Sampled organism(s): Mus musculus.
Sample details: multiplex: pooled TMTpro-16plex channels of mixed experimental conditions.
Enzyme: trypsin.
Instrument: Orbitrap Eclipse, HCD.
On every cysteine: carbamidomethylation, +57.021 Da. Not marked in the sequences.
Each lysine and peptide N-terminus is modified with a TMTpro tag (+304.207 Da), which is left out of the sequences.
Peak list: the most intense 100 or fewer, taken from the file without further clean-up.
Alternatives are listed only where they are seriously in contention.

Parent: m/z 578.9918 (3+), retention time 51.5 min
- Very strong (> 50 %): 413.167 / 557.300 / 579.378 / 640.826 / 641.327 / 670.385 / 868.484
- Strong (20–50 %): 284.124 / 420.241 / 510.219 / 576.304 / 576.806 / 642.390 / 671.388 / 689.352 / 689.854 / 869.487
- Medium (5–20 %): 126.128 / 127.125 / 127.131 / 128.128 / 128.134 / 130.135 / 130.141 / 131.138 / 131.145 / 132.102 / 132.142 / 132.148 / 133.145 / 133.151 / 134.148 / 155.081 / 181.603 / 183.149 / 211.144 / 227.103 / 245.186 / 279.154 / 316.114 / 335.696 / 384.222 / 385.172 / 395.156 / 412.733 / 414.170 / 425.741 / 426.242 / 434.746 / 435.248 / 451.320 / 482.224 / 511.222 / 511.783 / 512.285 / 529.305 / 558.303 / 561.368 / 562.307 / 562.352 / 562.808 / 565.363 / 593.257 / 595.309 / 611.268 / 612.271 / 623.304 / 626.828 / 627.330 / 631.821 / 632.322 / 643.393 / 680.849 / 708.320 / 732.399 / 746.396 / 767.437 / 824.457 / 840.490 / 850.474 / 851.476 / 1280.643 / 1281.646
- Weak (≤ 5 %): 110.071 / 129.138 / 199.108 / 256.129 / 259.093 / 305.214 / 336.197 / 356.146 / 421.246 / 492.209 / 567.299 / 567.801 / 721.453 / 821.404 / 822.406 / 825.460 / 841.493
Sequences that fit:
1) DHLPTPGEEPLIL [99%]
PTMs: only the fixed ones; Chemical formula: C73[13C]7H128N16[15N]2O24; Calculated mass: 1733.9524 Da; Explained intensity: 82%; Bonds covered: 10 of 12; Source protein: NADH-cytochrome b5 reductase 3 (Cyb5r3, Q9DCN2); Protein positions: 260-272; Protein's organism: Mus musculus; Precursor neutral mass: 1733.954 Da
Peak assignments: 641.327 [b9^2+ M+1], 670.385 [b3], 640.826 [b9^2+], 557.300 [b2], 868.484 [b5], 413.167 [PGEE internal], 576.304 [b8^2+], 576.806 [b8^2+ M+1], 869.487 [b5 M+1], 671.388 [b3 M+1], 510.219 [PGEEP internal], 284.124 [PGE internal], 420.241 [b1], 689.352 [b10^2+], 642.390 [a3], 434.746 [b5^2+], 850.474 [b5-18], 245.186 [y2], 183.149 [LP-28 internal], 511.783 [b7^2+], 335.696 [b3^2+], 558.303 [b2 M+1], 611.268 [PTPGEE internal], 414.170 [PGEE internal M+1], 425.741 [b5-18^2+], 632.322 [b9-18^2+ M+1], 851.476 [b5-18 M+1], 435.248 [b5^2+ M+1], 511.222 [PGEEP internal M+1], 130.141 [reporter], 127.131 [reporter], 131.145 [reporter], 133.145 [reporter], 512.285 [b7^2+ M+1], 643.393 [a3 M+1], 426.242 [b5-18^2+ M+1], 211.144 [LP internal], 132.148 [reporter], 529.305 [a2], 279.154 [b2^2+], 132.142 [reporter], 131.138 [reporter], 840.490 [a5], 631.821 [b9-18^2+], 155.081 [PG internal], 1281.646 [b9 M+1], 133.151 [reporter], 134.148 [reporter], 623.304 [PGEEPL internal], 128.128 [reporter], 127.125 [reporter], 126.128 [reporter], 385.172 [TPGE internal], 227.103 [EP internal], 482.224 [PTPGE internal], 1280.643 [b9], 130.135 [reporter], 612.271 [PTPGEE internal M+1], 128.134 [reporter], 384.222 [b4^2+], 316.114 [GEE internal], 767.437 [b4], 256.129 [TPG internal], 356.146 [EEP internal], 199.108 [PT internal], 259.093 [EE internal], 336.197 [b3^2+ M+1], 129.138 [reporter], 567.801 [b8-18^2+ M+1], 421.246 [b1 M+1], 110.071 [imm H], 305.214 [cleaved tag], 567.299 [b8-18^2+], 841.493 [a5 M+1]